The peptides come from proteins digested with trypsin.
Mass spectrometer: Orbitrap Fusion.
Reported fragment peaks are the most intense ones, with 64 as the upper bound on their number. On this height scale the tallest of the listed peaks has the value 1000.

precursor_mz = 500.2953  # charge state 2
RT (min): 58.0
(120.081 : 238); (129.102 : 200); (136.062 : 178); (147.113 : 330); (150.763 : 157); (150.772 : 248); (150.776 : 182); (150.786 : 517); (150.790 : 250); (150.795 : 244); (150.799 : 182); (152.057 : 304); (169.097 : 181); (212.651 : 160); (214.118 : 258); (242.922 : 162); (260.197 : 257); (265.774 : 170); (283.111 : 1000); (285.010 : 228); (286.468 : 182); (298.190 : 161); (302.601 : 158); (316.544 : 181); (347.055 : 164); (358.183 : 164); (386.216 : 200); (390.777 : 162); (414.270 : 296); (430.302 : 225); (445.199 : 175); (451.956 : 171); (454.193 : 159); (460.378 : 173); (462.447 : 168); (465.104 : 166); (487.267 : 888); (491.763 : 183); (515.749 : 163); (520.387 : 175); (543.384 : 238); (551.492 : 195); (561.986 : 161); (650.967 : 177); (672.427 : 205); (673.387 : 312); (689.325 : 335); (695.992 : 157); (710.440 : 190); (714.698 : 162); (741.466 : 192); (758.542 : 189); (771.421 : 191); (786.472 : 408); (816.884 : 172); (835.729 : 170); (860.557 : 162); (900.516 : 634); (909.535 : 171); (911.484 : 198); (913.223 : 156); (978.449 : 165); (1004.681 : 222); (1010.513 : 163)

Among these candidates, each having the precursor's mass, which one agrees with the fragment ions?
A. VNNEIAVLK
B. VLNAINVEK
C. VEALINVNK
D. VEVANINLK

Pick A, VNNEIAVLK. The b and y ions that match come to 8 for A, 3 for B, 2 for C and 3 for D.

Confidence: 0.99
Matched peaks:
| m/z | ion |
|---|---|
| 129.102 | y1-H2O |
| 147.113 | y1 |
| 214.118 | b2 |
| 260.197 | y2 |
| 430.302 | y4 |
| 543.384 | y5 |
| 672.427 | y6 |
| 786.472 | y7 |
| 900.516 | y8 |